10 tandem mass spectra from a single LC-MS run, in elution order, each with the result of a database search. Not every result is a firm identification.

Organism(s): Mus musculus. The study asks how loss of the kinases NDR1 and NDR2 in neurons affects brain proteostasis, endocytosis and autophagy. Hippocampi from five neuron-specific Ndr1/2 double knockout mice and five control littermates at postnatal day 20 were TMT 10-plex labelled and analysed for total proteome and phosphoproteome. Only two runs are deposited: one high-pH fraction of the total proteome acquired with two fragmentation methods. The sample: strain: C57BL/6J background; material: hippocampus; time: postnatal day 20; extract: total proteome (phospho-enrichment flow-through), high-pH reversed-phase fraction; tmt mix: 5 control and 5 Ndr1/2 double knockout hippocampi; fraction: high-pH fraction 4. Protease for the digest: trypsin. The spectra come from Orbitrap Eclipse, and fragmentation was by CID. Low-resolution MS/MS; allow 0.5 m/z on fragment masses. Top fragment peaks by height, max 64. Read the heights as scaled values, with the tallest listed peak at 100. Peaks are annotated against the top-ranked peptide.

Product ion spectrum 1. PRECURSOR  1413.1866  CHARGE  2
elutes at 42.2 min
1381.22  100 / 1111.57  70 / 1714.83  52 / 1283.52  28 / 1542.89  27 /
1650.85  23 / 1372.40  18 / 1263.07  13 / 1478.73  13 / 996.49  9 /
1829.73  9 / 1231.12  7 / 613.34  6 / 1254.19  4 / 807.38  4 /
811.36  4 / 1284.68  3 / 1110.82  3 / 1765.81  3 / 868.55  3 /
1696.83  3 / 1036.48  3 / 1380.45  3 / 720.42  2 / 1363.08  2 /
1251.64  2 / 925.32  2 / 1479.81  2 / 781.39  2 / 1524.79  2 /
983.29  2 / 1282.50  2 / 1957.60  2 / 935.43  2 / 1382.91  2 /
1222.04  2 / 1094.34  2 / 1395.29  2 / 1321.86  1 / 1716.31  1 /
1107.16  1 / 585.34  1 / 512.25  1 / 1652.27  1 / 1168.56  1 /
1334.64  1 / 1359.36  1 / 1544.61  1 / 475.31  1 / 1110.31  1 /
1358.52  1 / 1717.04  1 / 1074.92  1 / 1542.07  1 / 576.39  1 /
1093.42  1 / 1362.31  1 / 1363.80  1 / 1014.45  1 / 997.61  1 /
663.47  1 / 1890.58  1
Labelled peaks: 613.34 b4 | 720.42 y5 | 781.39 b6 | 807.38 y6 | 868.55 b7 | 925.32 b8 | 996.49 b9 | 997.61 b9 isotope | 1036.48 y8 | 1111.57 b10 | 1251.64 y10 | 1254.19 y24-H2O^2+ | 1263.07 y24^2+ | 1283.52 b12 | 1284.68 b12 isotope | 1542.89 y13 | 1696.83 y15-H2O | 1714.83 y15 | 1829.73 y16
Possible identities:
* [TMT6plex]-APNTPASGAN[Deamidated]GDGSM[Oxidation]SQTQSGSTVK[TMT6plex] (confidence 99%)
Intensity explained: 52% | From protein: Protease 1 (P15636) | Position in protein: 287-311 | Order not fixed by the main ion series: P2-T4, P5-A6, G11-D12, G13-M15, S16-Q17, T18-Q19, G21-K25

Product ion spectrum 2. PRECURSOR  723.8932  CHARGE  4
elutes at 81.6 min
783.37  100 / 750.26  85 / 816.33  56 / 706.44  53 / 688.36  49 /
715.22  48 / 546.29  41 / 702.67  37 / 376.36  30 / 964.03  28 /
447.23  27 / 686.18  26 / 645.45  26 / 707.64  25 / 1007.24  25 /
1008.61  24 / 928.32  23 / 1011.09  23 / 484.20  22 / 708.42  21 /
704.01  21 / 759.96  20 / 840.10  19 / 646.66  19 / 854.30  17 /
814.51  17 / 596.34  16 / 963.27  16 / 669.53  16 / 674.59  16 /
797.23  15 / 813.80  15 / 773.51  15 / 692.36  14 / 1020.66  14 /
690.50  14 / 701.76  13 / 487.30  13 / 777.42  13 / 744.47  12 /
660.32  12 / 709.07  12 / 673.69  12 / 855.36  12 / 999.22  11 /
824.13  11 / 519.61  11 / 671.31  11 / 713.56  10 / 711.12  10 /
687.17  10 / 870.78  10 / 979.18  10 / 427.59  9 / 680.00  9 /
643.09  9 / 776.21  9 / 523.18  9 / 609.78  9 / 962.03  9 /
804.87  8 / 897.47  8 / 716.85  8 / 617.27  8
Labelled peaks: 376.36 y1 | 447.23 y2 | 546.29 y3 | 645.45 y4 | 686.18 b4 | 687.17 b4 isotope | 706.44 b11-H2O^2+ | 715.22 b11^2+ | 744.47 y5 | 750.26 b18^3+ | 783.37 b5 | 813.80 y12^2+ | 816.33 b20^3+ | 854.30 b6 | 855.36 b6 isotope | 1011.09 b16^2+ or y16-H2O^2+
Possible identities:
* [TMT6plex]-NIDNPAIADIYTEHAH[Oxidation]QVVVAK[TMT6plex] (confidence 45%)
* [TMT6plex]-NIDNPAIADIYTEH[Oxidation]AHQVVVAK[TMT6plex] (confidence 25%)
* something unlisted (confidence 30%)
The doubt is over which residue is modified.

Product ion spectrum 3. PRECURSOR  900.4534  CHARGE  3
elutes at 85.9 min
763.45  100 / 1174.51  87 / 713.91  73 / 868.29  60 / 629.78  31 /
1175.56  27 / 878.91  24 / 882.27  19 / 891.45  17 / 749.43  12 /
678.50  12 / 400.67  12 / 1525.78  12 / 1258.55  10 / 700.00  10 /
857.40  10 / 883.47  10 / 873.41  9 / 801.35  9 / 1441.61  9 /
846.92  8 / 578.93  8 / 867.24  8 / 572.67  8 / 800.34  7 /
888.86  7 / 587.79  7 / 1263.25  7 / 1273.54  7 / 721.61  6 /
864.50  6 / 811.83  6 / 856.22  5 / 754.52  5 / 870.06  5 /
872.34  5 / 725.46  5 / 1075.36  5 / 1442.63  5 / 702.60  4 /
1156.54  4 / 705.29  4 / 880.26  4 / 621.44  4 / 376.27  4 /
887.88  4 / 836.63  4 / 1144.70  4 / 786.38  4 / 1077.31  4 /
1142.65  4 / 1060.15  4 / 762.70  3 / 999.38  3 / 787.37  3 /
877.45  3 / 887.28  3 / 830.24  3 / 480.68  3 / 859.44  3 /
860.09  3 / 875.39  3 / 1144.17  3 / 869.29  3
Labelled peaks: 400.67 b6^2+ | 480.68 b7^2+ | 587.79 y10^2+ | 629.78 b10^2+ | 678.50 b11^2+ | 713.91 b12^2+ | 763.45 b13^2+ | 800.34 b6 | 811.83 b14^2+ | 830.24 y7 | 887.28 y8 | 1156.54 y10-H2O | 1174.51 y10 | 1175.56 y10 isotope | 1258.55 b10 | 1263.25 b22^2+ | 1273.54 y11 | 1441.61 y13 | 1442.63 y13 isotope | 1525.78 b13
Possible identities:
* [TMT6plex]-RGNAGDC[Carbamidomethyl]LANPAVPW[Trp->Kynurenin]GQGVEIER (confidence 75%)
* something unlisted (confidence 25%)

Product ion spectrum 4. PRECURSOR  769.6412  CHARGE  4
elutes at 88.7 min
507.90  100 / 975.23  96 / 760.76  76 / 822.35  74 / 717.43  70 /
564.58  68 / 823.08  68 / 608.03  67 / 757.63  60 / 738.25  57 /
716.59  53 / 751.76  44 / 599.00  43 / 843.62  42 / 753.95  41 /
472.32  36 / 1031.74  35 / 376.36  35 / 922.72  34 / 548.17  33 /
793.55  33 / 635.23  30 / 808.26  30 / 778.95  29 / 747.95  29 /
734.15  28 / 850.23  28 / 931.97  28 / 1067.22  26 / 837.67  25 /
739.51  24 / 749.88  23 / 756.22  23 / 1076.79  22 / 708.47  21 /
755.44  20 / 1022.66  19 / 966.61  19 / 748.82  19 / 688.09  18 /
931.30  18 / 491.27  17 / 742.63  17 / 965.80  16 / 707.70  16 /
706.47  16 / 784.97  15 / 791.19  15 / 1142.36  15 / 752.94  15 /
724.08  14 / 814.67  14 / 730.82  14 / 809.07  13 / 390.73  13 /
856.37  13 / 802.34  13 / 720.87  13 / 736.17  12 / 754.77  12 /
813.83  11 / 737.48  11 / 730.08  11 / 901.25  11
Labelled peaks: 376.36 y1 | 390.73 b6^2+ | 472.32 b7^2+ | 491.27 y2 | 507.90 b8^2+ | 548.17 y3 | 564.58 b9^2+ | 608.03 b10^2+ | 635.23 y4 | 706.47 y5 | 730.82 y12^2+ | 760.76 b12^2+ | 778.95 y13^2+ | 793.55 y6 | 822.35 y14^2+ | 843.62 b22^3+ | 931.30 y15^2+ | 975.23 y16^2+ | 1031.74 y17^2+ | 1067.22 y18^2+ | 1142.36 b19^2+
Possible identities:
* [TMT6plex]-AHDGGIYAISW[Dioxidation]SPDSTHLLSASGDK[TMT6plex] (confidence 90%)
Intensity explained: 44% | From protein: WD repeat-containing protein 1 (Wdr1, O88342) | Position in protein: 232-256 | Order not fixed by the main ion series: A1-I6, D14-L19

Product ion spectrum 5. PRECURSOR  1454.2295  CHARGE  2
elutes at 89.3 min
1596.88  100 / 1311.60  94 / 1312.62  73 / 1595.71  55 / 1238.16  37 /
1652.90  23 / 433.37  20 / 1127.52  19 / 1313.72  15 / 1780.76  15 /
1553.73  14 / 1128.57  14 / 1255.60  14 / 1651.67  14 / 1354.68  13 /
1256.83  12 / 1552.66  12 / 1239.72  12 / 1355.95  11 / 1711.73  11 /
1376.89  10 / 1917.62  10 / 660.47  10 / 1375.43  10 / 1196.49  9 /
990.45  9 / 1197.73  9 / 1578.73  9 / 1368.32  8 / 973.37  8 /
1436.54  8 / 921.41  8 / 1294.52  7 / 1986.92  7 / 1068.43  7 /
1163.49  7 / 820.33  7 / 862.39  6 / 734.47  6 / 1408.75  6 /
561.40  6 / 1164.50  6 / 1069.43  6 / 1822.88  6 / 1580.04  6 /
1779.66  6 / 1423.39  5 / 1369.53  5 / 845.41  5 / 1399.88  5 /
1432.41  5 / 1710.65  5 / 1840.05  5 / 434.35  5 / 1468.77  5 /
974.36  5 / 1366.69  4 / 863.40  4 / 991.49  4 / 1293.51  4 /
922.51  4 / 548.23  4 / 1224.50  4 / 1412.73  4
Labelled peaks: 433.37 y2 | 434.35 y2 isotope | 548.23 y3 | 561.40 b3 | 660.47 b4 | 734.47 y4 | 820.33 b5 | 845.41 y5-NH3 | 862.39 y5 | 863.40 y5 isotope | 921.41 b6 | 922.51 b6 isotope | 973.37 y6-NH3 | 974.36 y6-NH3 isotope | 990.45 y6 | 991.49 y6 isotope | 1068.43 b7 | 1069.43 b7 isotope | 1127.52 y7 | 1128.57 y7 isotope | 1196.49 b8 | 1224.50 y19^2+ | 1238.16 b19^2+ | 1293.51 b9-H2O | 1294.52 b9-NH3 | 1311.60 b9 | 1312.62 b9 isotope | 1468.77 y10 | 1552.66 b12 | 1553.73 b12 isotope | 1578.73 y12-H2O | 1596.88 y12 | 1651.67 b13 | 1711.73 y13 | 1780.76 b14 | 1822.88 y14-NH3 | 1840.05 y14 | 1917.62 b15 | 1986.92 y15
Possible identities:
* [TMT6plex]-TETVC[Carbamidomethyl]TFQDGALVQ[Deamidated]HQQWDGK[TMT6plex] (confidence 35%)
* [TMT6plex]-TETVC[Carbamidomethyl]TFQDGALVQHQQWDGK[TMT6plex] as its M+1 isotope (confidence 20%)
* [TMT6plex]-TETVC[Carbamidomethyl]TFQDGALVQHQQ[Deamidated]WDGK[TMT6plex] (confidence 15%)
* [TMT6plex]-TETVC[Carbamidomethyl]TFQDGALVQHQ[Deamidated]QWDGK[TMT6plex] (confidence 15%)
* something unlisted (confidence 15%)
A deamidated peptide is hard to tell from a heavier isotope of the unmodified one.
From protein: Fatty acid-binding protein 5 (Fabp5, Q05816) | Position in protein: 83-103

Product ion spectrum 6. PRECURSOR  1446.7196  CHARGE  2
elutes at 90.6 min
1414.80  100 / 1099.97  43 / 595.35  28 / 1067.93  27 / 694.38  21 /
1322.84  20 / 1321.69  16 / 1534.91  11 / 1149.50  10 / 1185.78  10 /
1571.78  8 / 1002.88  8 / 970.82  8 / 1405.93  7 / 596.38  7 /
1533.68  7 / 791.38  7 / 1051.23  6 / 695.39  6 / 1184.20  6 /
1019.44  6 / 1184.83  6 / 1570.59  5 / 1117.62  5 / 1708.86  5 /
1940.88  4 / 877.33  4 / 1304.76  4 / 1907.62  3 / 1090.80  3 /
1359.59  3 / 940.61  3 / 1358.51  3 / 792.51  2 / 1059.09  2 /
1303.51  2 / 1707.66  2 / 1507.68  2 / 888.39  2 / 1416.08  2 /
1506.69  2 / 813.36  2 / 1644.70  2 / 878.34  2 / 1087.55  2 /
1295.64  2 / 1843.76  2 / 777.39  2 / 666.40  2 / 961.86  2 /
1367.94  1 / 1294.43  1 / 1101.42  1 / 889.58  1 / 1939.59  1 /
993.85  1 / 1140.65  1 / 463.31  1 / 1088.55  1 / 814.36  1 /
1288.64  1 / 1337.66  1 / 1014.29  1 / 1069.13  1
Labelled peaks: 463.31 y2 | 595.35 b3 | 596.38 b3 isotope | 694.38 b4 | 695.39 b4 isotope | 791.38 b5 | 792.51 b5 isotope | 888.39 b6 | 889.58 b6 isotope | 940.61 y6 | 1051.23 y16^2+ | 1087.55 y7 | 1088.55 y7 isotope | 1099.97 y17^2+ | 1149.50 y18^2+ or b18-H2O^2+ | 1184.83 y8 | 1304.76 y9-NH3 | 1321.69 y9 | 1358.51 b10 | 1533.68 y11 | 1570.59 b12 | 1644.70 y12-H2O | 1707.66 b13
Possible identities:
* [TMT6plex]-SYDVPPPPM[Oxidation]EPDHPFYSNISK[TMT6plex] as its M+1 isotope (confidence 90%)
Intensity explained: 40% | From protein: Phosphoglycerate mutase 1 (Pgam1, Q9DBJ1) | Position in protein: 118-138 | Order not fixed by the main ion series: S1-D3, P7-E10, P11-D12, Y16-I19, S20-K21

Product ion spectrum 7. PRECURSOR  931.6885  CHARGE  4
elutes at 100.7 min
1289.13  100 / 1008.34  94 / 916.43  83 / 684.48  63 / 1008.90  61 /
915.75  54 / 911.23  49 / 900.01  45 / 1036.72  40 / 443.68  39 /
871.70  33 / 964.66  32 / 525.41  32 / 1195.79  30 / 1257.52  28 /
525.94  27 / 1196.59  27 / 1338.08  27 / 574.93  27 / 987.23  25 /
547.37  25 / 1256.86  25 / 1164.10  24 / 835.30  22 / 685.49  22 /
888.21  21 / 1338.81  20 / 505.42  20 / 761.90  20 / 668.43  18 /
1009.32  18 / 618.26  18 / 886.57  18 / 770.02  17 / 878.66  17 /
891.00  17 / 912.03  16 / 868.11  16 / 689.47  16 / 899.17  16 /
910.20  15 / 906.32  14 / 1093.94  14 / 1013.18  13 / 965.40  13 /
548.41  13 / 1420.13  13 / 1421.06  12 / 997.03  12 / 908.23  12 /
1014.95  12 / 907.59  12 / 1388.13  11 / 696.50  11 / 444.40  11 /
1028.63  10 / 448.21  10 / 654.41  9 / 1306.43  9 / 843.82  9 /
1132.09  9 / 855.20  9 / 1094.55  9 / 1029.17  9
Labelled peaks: 448.21 b2 | 505.42 y2 | 547.37 b3 | 618.26 y3 | 654.41 y9^2+ | 684.48 b4 | 685.49 b4 isotope | 689.47 y4 | 770.02 b11^2+ | 835.30 y20^3+ | 871.70 y13^2+ | 899.17 b13^2+ | 907.59 y6 | 964.66 y15^2+ | 1029.17 y16^2+ | 1093.94 y17^2+
Possible identities:
* [TMT6plex]-AFVHW[Dioxidation]YVGEGMEEGEFSEAREDM[Oxidation]AALEK[TMT6plex] (confidence 60%)
* [TMT6plex]-AFVHWYVGEGM[Dioxidation]EEGEFSEAREDM[Oxidation]AALEK[TMT6plex] (confidence 25%)
* something unlisted (confidence 15%)
The doubt is over which residue is modified.

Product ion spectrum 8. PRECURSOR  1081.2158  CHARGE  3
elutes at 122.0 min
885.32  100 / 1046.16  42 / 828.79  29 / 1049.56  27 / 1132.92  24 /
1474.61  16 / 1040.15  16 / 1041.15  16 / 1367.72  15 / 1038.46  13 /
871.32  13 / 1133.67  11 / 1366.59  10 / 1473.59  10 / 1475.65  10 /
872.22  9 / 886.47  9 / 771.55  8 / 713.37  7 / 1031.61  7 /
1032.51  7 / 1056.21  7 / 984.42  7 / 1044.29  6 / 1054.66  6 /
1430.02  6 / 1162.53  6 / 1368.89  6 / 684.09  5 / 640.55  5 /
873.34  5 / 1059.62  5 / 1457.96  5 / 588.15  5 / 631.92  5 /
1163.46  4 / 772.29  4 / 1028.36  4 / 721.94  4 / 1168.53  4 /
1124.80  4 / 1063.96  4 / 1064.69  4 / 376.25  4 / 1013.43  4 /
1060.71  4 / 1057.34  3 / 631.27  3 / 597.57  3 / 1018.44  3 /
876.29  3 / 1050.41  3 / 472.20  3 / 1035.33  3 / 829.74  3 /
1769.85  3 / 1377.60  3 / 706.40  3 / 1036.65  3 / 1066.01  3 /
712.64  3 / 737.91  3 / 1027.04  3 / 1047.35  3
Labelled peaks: 640.55 b10^2+ | 721.94 b11^2+ | 771.55 b12^2+ | 828.79 b13^2+ | 885.32 b14^2+ | 1031.61 b17-H2O^2+ | 1132.92 b19^2+ | 1162.53 y10 | 1163.46 y10 isotope | 1377.60 b23^2+ | 1473.59 y13
Possible identities:
* [TMT6plex]-ADHQPLTEASYVNLPTIALC[Carbamidomethyl]NTDSP[Oxidation]LR (confidence 30%)
* something unlisted (confidence 70%)

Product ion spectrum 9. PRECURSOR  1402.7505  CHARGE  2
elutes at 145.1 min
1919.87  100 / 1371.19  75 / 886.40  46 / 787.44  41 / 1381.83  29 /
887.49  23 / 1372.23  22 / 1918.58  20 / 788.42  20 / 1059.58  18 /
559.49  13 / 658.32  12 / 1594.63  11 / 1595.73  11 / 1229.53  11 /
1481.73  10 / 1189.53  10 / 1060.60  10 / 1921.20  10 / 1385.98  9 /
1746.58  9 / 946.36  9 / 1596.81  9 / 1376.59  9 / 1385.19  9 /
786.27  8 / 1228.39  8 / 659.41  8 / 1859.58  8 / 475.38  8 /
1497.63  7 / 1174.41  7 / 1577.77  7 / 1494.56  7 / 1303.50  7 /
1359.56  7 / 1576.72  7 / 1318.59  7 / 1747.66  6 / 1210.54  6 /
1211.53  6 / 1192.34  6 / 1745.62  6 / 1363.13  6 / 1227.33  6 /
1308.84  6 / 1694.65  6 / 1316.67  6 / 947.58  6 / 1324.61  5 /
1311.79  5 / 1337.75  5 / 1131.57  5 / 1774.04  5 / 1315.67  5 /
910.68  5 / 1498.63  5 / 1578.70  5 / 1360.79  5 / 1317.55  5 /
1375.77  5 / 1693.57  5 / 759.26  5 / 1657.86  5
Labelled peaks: 475.38 y2 | 559.49 b3 | 658.32 b4 | 759.26 a5 | 787.44 b5 | 788.42 b5 isotope | 886.40 b6 | 887.49 b6 isotope | 946.36 y7 | 1059.58 y8 | 1060.60 y8 isotope | 1174.41 y9 | 1210.54 b9 | 1303.50 y10 | 1311.79 b10 | 1576.72 y12-H2O | 1577.77 y12-NH3 | 1578.70 y12-NH3 isotope | 1594.63 y12 | 1595.73 y12 isotope | 1745.62 b13
Possible identities:
* [TMT6plex]-ETVVEVPQVTW[Trp->Kynurenin]EDIGGLEDVK[TMT6plex] (confidence 85%)
* something unlisted (confidence 15%)
Intensity explained: 36% | From protein: Transitional endoplasmic reticulum ATPase (Vcp, Q01853) | Position in protein: 466-486 | Order not fixed by the main ion series: E1-V3, P7-V9, G15-D19, V20-K21

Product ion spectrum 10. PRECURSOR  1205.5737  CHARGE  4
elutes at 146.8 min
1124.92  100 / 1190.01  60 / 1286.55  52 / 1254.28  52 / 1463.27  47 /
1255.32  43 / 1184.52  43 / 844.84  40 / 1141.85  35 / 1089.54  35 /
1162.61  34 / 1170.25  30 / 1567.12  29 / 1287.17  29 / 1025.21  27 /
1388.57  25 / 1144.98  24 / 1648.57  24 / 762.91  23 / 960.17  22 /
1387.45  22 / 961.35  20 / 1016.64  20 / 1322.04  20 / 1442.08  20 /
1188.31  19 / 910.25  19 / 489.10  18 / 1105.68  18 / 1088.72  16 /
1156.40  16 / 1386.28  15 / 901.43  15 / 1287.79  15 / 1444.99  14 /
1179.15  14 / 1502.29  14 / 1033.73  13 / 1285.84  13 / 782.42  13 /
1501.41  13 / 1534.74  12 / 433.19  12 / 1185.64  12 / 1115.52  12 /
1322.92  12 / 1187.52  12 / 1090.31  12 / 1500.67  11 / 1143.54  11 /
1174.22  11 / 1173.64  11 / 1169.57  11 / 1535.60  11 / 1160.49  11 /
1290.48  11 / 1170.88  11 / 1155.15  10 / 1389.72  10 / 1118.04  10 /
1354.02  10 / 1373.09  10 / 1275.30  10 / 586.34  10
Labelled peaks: 433.19 y2 | 489.10 b3 | 762.91 b12^2+ | 844.84 b13^2+ | 910.25 b14^2+ | 1025.21 b16^2+ | 1124.92 b18^2+ | 1286.55 y21^2+ | 1287.17 y32^3+ | 1322.04 y22^2+ | 1500.67 y25^2+
Possible identities:
* [TMT6plex]-GSDWLGDQDAIHYMTEQAPASVVELENYGM[Oxidation]PFSRTEDGK[TMT6plex] as its M+1 isotope (confidence 55%)
* [TMT6plex]-GSDWLGDQ[Deamidated]DAIHYMTEQAPASVVELENYGM[Oxidation]PFSRTEDGK[TMT6plex] (confidence 5%)
* [TMT6plex]-GSDWLGDQDAIHYMTEQ[Deamidated]APASVVELENYGM[Oxidation]PFSRTEDGK[TMT6plex] (confidence 5%)
* something unlisted (confidence 35%)
A deamidated peptide is hard to tell from a heavier isotope of the unmodified one.